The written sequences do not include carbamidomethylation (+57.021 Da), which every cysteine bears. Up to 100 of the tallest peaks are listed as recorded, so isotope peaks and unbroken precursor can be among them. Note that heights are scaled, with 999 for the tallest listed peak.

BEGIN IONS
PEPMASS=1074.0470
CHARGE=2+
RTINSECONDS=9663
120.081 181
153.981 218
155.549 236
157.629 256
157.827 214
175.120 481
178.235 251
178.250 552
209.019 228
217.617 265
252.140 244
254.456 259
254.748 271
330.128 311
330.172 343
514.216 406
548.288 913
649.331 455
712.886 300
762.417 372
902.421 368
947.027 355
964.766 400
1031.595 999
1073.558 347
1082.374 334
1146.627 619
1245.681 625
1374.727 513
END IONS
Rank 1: SDLSELQEVDGLVLTPFER
ID confidence: strong
PTMs: none | Formula: C94H151N23O34 | Theoretical neutral mass: 2146.0794 Da | Error: +0.0 ppm | Matched intensity: 52% | Cleavages seen: 8 of 18 | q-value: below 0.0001 | Source protein: Large subunit GTPase 1 homolog (C53H9.2, O01826) | Position in protein: 148-166 | Precursor neutral mass: 2146.079 Da | Order not shown by the fragments: S1-Q7, G11-V13, P16-E18
Ion assignments:
1031.60 → y9
548.29 → y4
1245.68 → y11
1146.63 → y10
1374.73 → y12
175.12 → y1
649.33 → y5
514.22 → b5-H2O
762.42 → y6
902.42 → b8
120.08 → Imm-F

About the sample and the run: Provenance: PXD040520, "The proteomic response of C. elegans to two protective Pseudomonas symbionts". The sample analysed here came from Caenorhabditis elegans. Sample details: material: whole body; genotype: wild type; treatment: Pseudomonas lurida MYb11; time: 12 h post L4 (young adult); medium: peptone-free medium plates. The protease used was trypsin. Spectra from Orbitrap Fusion Lumos, fragmentation method HCD.